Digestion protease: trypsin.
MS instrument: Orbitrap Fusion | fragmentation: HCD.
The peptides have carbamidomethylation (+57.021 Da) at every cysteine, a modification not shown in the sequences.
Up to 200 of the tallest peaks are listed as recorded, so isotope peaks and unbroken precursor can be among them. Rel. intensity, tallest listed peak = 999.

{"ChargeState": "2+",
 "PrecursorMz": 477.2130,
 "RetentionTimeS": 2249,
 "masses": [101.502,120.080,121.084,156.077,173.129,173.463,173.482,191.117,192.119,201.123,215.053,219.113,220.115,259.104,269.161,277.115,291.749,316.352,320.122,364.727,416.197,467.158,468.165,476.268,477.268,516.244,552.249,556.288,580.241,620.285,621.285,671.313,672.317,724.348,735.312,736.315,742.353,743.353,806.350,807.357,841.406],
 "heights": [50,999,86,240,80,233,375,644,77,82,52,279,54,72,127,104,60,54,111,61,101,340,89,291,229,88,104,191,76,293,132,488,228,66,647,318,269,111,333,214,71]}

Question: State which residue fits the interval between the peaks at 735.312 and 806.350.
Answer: Measured gap 71.038 versus residue mass 71.037: a match to alanine (A).

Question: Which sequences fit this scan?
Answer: FADGFM(+15.99)IH
Estimated confidence: almost certain

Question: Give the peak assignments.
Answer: 120.08: Imm-F | 735.31: y6 | 191.12: a2 | 671.31: y6-CH4SO | 467.16: int(DGFM(+15.99)) | 806.35: y7 | 736.32: y6 13C | 620.29: y5 | 219.11: b2 | 742.35: y7-CH4SO | 156.08: y1 | 672.32: y6-CH4SO 13C | 807.36: y7 13C | 556.29: y5-CH4SO | 621.29: y5 13C | 269.16: y2 | 320.12: int(DGF) | 743.35: y7-CH4SO 13C | 416.20: y3 | 468.17: int(DGFM(+15.99)) 13C | 121.08: Imm-F 13C | 192.12: a2 13C | 220.12: b2 13C

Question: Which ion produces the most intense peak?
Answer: For m/z 120.080, the assignment is Imm-F: the immonium ion of phenylalanine.

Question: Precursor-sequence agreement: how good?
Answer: A theoretical m/z of 477.2129 puts the error at +0.2 ppm.

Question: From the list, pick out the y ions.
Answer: y1, y2, y3, y5, y6 and y7.